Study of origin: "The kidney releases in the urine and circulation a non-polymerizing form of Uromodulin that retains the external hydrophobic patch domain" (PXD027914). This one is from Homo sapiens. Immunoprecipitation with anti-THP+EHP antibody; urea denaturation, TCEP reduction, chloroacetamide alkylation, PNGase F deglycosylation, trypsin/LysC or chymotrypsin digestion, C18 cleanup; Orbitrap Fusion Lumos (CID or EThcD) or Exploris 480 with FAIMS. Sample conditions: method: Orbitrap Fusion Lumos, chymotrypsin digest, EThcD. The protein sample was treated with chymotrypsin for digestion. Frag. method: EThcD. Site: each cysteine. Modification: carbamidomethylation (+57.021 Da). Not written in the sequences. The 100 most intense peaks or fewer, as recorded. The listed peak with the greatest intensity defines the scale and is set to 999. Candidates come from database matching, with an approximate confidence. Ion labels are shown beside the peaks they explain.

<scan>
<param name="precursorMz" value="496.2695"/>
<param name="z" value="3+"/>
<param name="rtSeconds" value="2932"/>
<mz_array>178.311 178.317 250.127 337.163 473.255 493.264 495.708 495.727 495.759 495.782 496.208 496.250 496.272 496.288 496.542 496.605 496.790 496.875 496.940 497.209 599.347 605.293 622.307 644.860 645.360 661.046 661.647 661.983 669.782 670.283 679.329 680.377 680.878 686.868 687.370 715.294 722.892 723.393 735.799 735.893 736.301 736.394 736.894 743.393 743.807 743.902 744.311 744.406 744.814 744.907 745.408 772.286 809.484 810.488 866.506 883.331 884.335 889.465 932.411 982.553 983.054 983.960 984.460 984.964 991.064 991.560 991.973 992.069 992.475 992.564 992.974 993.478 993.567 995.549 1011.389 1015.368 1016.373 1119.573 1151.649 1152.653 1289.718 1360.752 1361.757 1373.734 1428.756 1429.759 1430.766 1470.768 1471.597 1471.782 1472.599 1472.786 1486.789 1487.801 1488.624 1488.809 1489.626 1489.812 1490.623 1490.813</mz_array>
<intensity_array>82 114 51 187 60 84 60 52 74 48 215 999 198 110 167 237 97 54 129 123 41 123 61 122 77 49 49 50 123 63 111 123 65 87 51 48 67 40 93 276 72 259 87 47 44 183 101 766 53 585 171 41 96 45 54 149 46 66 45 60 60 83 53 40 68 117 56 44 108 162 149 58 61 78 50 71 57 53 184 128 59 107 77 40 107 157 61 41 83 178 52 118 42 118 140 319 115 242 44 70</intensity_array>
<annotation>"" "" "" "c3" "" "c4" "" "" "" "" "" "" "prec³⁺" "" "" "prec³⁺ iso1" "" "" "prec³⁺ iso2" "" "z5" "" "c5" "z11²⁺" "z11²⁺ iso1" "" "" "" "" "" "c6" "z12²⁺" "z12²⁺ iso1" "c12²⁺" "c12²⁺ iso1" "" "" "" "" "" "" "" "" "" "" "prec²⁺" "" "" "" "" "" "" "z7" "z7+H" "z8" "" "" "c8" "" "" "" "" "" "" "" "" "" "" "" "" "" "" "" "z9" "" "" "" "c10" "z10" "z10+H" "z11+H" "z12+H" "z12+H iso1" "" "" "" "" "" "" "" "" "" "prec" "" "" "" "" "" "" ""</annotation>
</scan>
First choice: [Gln->pyro-Glu]-QAHREGIPVMRPL - 0.99
Formula: C65H107N21O17S; Error: -0.5 ppm; Intensity explained: 23%; Bond coverage: 9 of 12; Order taken from the database: I7-P8, V9-M10, R11-P12